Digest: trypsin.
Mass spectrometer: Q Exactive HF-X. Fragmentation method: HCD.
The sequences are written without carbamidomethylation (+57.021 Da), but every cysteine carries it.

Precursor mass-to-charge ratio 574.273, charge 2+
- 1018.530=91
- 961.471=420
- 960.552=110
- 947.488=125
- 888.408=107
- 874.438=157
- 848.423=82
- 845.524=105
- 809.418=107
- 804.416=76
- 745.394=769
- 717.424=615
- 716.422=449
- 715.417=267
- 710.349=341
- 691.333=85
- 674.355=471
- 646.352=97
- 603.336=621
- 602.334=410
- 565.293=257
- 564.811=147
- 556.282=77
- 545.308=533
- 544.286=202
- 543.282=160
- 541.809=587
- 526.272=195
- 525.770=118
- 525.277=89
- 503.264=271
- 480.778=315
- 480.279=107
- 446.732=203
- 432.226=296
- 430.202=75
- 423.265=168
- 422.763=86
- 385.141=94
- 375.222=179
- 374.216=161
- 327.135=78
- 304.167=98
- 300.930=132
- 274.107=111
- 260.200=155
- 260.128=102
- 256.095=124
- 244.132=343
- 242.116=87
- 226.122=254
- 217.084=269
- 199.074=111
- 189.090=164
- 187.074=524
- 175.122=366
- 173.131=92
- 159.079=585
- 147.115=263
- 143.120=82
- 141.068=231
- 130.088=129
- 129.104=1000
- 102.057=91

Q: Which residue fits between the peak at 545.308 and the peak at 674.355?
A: The match is glutamate (E): gap 129.047, residue mass 129.043.

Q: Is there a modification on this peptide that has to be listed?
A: The answer is no.

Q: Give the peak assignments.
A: 175.122 [y1], 304.167 [y2], 432.226 [y3], 545.308 [y4], 674.355 [y5], 745.394 [y6], 874.438 [y7], 961.471 [y8], 187.074 [b2], 274.107 [b3], 256.095 [b3-H2O], 385.141 [b4-H2O], 159.079 [a2], 102.057 [imm(E)]

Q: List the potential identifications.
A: GESEAEIQER (0.99)
Likely interfering peptide: GEDKLVEAQR, charge 2, m/z 572.81; its peaks: 430.202 [b4], 503.264 [y4], 543.282 [b5], 602.334 [y5], 715.417 [y6]